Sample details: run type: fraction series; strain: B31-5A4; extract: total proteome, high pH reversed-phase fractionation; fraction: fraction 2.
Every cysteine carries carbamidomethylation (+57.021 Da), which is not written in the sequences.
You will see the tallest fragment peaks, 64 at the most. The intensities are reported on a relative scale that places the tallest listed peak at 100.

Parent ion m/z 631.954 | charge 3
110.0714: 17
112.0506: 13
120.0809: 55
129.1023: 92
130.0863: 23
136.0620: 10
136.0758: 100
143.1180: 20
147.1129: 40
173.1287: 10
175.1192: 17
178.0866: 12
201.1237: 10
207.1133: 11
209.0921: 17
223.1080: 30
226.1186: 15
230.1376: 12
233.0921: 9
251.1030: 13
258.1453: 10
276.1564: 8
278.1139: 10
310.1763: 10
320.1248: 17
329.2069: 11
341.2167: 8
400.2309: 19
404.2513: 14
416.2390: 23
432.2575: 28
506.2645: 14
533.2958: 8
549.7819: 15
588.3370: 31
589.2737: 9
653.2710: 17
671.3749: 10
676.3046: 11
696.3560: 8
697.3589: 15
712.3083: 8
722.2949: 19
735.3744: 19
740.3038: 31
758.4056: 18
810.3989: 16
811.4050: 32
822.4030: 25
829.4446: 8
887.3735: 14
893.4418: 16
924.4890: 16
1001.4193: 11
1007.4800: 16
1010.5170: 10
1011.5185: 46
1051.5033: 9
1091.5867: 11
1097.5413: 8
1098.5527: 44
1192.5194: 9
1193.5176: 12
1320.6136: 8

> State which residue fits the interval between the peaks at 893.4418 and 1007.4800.
The gap is 114.0382, which matches asparagine (N), residue mass 114.0429.

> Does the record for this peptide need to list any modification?
Modified: yes (oxidation on M5 and oxidation on M11).

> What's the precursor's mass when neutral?
M = (m/z − 1.00728) × 3 = 1892.840 Da.

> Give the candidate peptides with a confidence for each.
ERYGM[+15.9949]SFNASM[+15.9949]GAEAIK
ID confidence: 99%

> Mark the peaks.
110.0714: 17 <unassigned>
112.0506: 13 <unassigned>
120.0809: 55 <immonium F>
129.1023: 92 <y1-H2O>
130.0863: 23 <y1-NH3>
136.0620: 10 <unassigned>
136.0758: 100 <immonium Y>
143.1180: 20 <unassigned>
147.1129: 40 <y1>
173.1287: 10 <unassigned>
175.1192: 17 <unassigned>
178.0866: 12 <unassigned>
201.1237: 10 <unassigned>
207.1133: 11 <unassigned>
209.0921: 17 <unassigned>
223.1080: 30 <unassigned>
226.1186: 15 <unassigned>
230.1376: 12 <unassigned>
233.0921: 9 <unassigned>
251.1030: 13 <unassigned>
258.1453: 10 <unassigned>
276.1564: 8 <unassigned>
278.1139: 10 <unassigned>
310.1763: 10 <unassigned>
320.1248: 17 <unassigned>
329.2069: 11 <unassigned>
341.2167: 8 <unassigned>
400.2309: 19 <unassigned>
404.2513: 14 <unassigned>
416.2390: 23 <unassigned>
432.2575: 28 <unassigned>
506.2645: 14 <unassigned>
533.2958: 8 <unassigned>
549.7819: 15 <unassigned>
588.3370: 31 <y6>
589.2737: 9 <b5-CH4SO>
653.2710: 17 <b5>
671.3749: 10 <y7-CH4SO>
676.3046: 11 <b6-CH4SO>
696.3560: 8 <unassigned>
697.3589: 15 <unassigned>
712.3083: 8 <a6>
722.2949: 19 <b6-H2O>
735.3744: 19 <y7>
740.3038: 31 <b6>
758.4056: 18 <y8-CH4SO>
810.3989: 16 <unassigned>
811.4050: 32 <unassigned>
822.4030: 25 <y8>
829.4446: 8 <y9-CH4SO>
887.3735: 14 <b7>
893.4418: 16 <y9>
924.4890: 16 <unassigned>
1001.4193: 11 <b8>
1007.4800: 16 <y10>
1010.5170: 10 <unassigned>
1011.5185: 46 <unassigned>
1051.5033: 9 <unassigned>
1091.5867: 11 <unassigned>
1097.5413: 8 <unassigned>
1098.5527: 44 <unassigned>
1192.5194: 9 <unassigned>
1193.5176: 12 <unassigned>
1320.6136: 8 <unassigned>